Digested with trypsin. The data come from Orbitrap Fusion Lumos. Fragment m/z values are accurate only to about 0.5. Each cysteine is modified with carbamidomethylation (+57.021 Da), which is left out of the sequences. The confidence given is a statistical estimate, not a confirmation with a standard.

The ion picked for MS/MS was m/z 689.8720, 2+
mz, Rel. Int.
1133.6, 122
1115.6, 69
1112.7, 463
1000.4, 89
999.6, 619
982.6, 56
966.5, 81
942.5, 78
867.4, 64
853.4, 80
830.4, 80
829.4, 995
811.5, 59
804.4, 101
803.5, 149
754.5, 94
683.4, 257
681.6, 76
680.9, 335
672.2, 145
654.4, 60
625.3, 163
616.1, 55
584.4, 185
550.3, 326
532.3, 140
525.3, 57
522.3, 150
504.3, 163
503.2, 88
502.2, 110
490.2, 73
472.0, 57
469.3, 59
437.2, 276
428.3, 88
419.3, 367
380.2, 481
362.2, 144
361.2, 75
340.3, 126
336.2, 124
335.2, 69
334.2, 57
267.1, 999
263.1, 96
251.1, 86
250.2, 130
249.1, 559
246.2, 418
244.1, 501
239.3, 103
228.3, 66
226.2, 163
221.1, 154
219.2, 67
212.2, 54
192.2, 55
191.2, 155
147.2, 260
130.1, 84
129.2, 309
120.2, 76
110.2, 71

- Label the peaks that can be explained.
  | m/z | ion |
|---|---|
| 147.2 | y1 +K |
| 246.2 | y2 +V |
| 361.2 | y3 +D |
| 490.2 | y4 +E |
| 829.4 | y7 +PNK |
| 942.5 | y8 +L |
| 472.0 | y8++ |
| 999.6 | y9 +G |
| 1112.7 | y10 +L |
| 625.3 | y11++ +H |
| 267.1 | b2 +EH |
| 380.2 | b3 +L |
| 437.2 | b4 +G |
| 550.3 | b5 +L |
| 1133.6 | b10 |
| 129.2 | y1-H2O |
| 228.3 | y2-H2O |
| 811.5 | y7-H2O |
| 982.6 | y9-NH3 |
| 249.1 | b2-H2O |
| 362.2 | b3-H2O |
| 419.3 | b4-H2O |
| 532.3 | b5-H2O |
| 1115.6 | b10-H2O |
| 239.3 | a2 |
| 522.3 | a5 |
| 680.9 | prec-H2O++ |
| 110.2 | immonium H |
| 830.4 | y7 13C |
| 1000.4 | y9 13C |

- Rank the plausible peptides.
  #1 EHLGLPNKEDVK 99%

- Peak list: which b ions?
  b2, b3, b4, b5 and b10.

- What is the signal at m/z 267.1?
  Ion: b2. m/z: 267.1. Corresponds to the first 2 residues (EH), charge 1+.

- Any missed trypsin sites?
  Missed sites: 1, after K8.

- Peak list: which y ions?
  y1, y2, y3, y4, y7, y8, y9, y10 and y11.